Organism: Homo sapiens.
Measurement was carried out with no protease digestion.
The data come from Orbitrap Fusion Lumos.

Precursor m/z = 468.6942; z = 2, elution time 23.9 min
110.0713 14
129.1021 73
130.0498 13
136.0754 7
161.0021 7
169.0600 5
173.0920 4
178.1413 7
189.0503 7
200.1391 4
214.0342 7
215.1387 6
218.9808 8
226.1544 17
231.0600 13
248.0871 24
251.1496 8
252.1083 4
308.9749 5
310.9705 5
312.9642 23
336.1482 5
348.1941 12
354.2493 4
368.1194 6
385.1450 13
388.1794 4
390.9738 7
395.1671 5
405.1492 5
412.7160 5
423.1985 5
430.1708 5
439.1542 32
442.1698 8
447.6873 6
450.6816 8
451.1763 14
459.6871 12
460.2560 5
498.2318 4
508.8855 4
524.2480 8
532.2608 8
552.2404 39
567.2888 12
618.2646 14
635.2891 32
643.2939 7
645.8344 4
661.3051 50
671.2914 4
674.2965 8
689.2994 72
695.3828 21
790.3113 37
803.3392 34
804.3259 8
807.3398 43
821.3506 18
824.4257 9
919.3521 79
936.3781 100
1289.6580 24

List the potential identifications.
(ac)-SGDHLHND
Probability correct: 99%
Lower-ranked matches: none in contention

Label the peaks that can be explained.
110.0713 is immonium H, 130.0498 is b1, 169.0600 is b2-H2O, 231.0600 is y2-NH3, 248.0871 is y2, 336.1482 is b6-H2O²⁺, 368.1194 is y3-NH3, 385.1450 is y3, 395.1671 is y7-H2O²⁺, 423.1985 is int. GDHL, 439.1542 is b4, 459.6871 is prec-H2O²⁺, 498.2318 is y4, 524.2480 is a5, 552.2404 is b5, 618.2646 is y5-NH3, 635.2891 is y5, 661.3051 is a6, 671.2914 is b6-H2O, 689.2994 is b6, 790.3113 is y7-NH3, 803.3392 is b7, 807.3398 is y7, 936.3781 is prec

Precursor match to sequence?
The theoretical m/z is 468.6939, which gives an error of +0.6 ppm.

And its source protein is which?
DNA topoisomerase 1 (TOP1, P11387), residues 2 to 9.

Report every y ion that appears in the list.
y2, y3, y4, y5 and y7.

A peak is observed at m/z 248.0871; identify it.
m/z 248.0871 represents y2, namely the last 2 residues (ND), charge 1+.